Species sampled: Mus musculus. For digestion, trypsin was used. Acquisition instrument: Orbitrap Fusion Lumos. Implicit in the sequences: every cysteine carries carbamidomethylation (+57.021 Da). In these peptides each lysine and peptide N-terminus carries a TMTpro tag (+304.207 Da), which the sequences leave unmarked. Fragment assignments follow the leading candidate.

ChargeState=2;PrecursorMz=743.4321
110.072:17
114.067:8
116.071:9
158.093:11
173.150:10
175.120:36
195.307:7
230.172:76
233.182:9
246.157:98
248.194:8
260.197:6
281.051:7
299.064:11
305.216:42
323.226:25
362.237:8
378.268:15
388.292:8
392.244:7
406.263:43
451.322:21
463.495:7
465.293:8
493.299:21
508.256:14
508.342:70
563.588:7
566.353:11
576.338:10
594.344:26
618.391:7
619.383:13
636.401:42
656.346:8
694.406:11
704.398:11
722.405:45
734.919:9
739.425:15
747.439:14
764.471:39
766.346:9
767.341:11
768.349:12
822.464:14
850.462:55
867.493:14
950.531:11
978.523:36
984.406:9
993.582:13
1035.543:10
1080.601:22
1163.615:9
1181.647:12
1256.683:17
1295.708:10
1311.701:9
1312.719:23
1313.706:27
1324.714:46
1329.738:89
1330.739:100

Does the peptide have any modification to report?
The answer is no.

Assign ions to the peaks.
y1 451.322 | y2 508.342 | y3 636.401 | y4 764.471 | y7 1080.601 | b1 406.263 | b2 493.299 | b3 594.344 | b4 722.405 | b5 850.462 | b6 978.523 | b7 1035.543 | y3-H2O 618.391 | y3-NH3 619.383 | y4-NH3 747.439 | b3-H2O 576.338 | b4-H2O 704.398 | a1 378.268 | a3 566.353 | a4 694.406 | a5 822.464 | a6 950.531 | precursor-NH3++ 734.919 | intact tag 305.216

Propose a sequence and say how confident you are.
TSTQQQGK
How sure: 99%

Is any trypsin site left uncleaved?
None were missed.

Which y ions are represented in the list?
y1, y2, y3, y4 and y7.